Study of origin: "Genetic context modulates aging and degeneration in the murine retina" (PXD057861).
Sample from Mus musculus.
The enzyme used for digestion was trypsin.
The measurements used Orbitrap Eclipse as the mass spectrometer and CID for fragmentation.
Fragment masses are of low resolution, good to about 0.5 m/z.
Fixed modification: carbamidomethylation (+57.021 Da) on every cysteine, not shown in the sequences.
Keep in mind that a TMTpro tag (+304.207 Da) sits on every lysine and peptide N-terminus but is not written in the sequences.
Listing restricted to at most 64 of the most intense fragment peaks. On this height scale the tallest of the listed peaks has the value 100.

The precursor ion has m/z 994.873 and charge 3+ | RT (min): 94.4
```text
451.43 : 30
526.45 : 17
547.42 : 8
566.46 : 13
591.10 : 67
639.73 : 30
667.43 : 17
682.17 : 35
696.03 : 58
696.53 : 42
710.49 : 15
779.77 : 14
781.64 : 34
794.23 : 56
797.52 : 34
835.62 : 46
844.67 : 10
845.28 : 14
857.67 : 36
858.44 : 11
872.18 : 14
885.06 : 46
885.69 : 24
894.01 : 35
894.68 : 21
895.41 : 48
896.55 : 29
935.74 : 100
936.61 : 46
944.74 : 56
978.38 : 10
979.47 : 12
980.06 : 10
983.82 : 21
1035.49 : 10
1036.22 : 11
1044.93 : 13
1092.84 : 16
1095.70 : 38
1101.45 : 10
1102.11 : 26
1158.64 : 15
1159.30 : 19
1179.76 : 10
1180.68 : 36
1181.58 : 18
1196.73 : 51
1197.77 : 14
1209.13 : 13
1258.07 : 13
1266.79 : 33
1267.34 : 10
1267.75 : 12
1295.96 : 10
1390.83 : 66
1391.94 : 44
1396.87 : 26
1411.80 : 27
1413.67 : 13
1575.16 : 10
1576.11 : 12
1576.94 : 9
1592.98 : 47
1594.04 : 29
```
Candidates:
- EIYFHGEPIPVTVTVTNNTDK | 0.99
Modified residues: only the fixed ones
Elemental formula: C123[13C]14H214N28[15N]4O41
Calculated monoisotopic mass: 2981.5995 Da
Explained intensity: 69%
Cleavages seen: 14 of 20
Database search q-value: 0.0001
Neutral mass: 2981.597 Da
Stretches of unproven order: E1-I2, H5-G6, P8-I9, P10-V11, T12-V13, V15-T16
Annotated peaks: 451.43 -> y1, 566.46 -> y2, 667.43 -> y3, 781.64 -> y4, 895.41 -> y5, 1095.70 -> y7, 1196.73 -> y8, 1396.87 -> y10, 1592.98 -> y12, 547.42 -> b2, 710.49 -> b3, 857.67 -> b4, 526.45 -> b6(2+), 1180.68 -> b7, 591.10 -> b7(2+), 1390.83 -> b9, 696.03 -> b9(2+), 794.23 -> b11(2+), 894.01 -> b13(2+), 944.74 -> b14(2+), 1044.93 -> b16(2+), 1158.64 -> b18(2+), 1209.13 -> b19(2+), 1266.79 -> b20(2+), 1179.76 -> y8-NH3, 835.62 -> b12-H2O(2+), 885.06 -> b13-H2O(2+), 935.74 -> b14-H2O(2+), 1092.84 -> b17-H2O(2+), 844.67 -> b12(2+) or y13-H2O(2+), 896.55 -> y5 isotope, 1181.58 -> b7 isotope, 1197.77 -> y8 isotope, 1391.94 -> b9 isotope, 1594.04 -> y12 isotope